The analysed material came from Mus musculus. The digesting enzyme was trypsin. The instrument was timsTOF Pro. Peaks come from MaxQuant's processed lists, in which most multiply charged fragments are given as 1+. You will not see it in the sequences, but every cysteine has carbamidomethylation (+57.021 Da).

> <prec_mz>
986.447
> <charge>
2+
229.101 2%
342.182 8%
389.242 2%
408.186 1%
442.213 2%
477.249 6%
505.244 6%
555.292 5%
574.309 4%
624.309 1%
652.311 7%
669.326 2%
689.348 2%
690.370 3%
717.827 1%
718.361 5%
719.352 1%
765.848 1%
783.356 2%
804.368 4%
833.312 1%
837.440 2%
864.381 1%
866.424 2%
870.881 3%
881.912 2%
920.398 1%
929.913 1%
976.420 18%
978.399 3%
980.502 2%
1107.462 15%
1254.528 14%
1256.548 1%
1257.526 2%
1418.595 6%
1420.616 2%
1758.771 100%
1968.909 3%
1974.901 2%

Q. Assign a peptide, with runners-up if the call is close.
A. NVPMLYFMGDDDGQLEK (prob. 0.99)

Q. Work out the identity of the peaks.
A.
229.101	int(PM)
342.182	int(PML)
389.242	y(3)
442.213	b(4)
505.244	int(PMLY)
555.292	b(5)
689.348	y(6)
718.361	b(6)
765.848	y(13) 2+
783.356	int(PMLYFM)
804.368	y(7)
870.881	y(15)-H2O 2+
976.420	y(9)
1107.462	y(10)
1254.528	y(11)
1758.771	y(15)

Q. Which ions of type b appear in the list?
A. b4, b5 and b6.

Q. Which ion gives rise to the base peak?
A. At m/z 1758.771: y(15), corresponding to the last 15 residues (PMLYFMGDDDGQLEK), charge 1+.

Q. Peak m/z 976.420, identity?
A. The ion y(9) accounts for m/z 976.420: the last 9 residues (GDDDGQLEK), charge 1+.